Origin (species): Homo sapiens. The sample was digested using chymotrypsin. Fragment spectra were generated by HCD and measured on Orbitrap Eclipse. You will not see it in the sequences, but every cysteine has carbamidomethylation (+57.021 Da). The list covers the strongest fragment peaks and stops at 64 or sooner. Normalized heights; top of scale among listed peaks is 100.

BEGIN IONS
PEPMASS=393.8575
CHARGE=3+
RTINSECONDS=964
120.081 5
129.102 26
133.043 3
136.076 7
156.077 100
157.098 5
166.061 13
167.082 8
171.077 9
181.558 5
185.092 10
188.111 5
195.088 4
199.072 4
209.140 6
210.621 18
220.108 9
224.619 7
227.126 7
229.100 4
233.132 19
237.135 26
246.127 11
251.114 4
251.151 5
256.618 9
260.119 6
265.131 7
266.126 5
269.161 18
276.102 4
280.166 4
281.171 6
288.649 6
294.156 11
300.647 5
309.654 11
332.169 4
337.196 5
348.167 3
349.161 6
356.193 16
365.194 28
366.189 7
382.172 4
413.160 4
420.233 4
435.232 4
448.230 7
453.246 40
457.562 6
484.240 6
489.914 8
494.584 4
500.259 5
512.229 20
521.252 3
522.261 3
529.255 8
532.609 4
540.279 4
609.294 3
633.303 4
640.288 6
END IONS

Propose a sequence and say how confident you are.
VHGAM(ox)QSPSLH
Probability: 0.99

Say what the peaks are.
156.077	y_1
157.098	int. SP-CO
167.082	int. SP-H2O
185.092	int. SP
195.088	int. HG
209.140	a_2
227.126	y_4++
237.135	b_2
251.151	y_2-H2O
256.618	b_5++
266.126	int. HGA
269.161	y_2
276.102	int. M(ox)Q
294.156	b_3
337.196	a_4
356.193	y_3
365.194	b_4
413.160	int. HGAM(ox)
435.232	y_4-H2O
448.230	b_5-CH4SO
453.246	y_4
512.229	b_5
540.279	y_5
640.288	b_6